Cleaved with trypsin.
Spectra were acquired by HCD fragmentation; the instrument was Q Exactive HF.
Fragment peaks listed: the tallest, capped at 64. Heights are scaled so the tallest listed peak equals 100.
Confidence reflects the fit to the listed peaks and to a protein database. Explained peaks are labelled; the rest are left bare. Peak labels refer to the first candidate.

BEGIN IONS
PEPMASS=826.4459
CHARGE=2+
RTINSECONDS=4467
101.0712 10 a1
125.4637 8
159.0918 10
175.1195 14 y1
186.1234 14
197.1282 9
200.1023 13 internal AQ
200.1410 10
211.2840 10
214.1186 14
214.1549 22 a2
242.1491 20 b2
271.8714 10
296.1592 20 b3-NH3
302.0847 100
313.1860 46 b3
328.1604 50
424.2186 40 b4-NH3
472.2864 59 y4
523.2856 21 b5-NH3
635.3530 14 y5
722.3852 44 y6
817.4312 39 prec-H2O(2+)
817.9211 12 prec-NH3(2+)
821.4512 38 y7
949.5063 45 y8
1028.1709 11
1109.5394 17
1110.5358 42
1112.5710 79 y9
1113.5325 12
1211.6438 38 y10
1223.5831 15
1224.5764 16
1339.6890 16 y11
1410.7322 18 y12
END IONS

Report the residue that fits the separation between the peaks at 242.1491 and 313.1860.
The difference is 71.0369, which corresponds to alanine (A), residue mass 71.0371.

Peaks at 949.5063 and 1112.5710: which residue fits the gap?
Delta = 163.0647; match: tyrosine (Y) (residue mass 163.0633).

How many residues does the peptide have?
The peptide is 14 residues long.

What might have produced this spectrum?
QLAQVYQVSYPTVR
Certainty: 99%

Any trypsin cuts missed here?
No, none.

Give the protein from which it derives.
DUF2089 domain-containing protein (BSQ49_11480, A0A3S6QRN0, Liquorilactobacillus hordei), residues 27 to 40.

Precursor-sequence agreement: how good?
Error +2.6 ppm vs. calculated m/z 826.4438.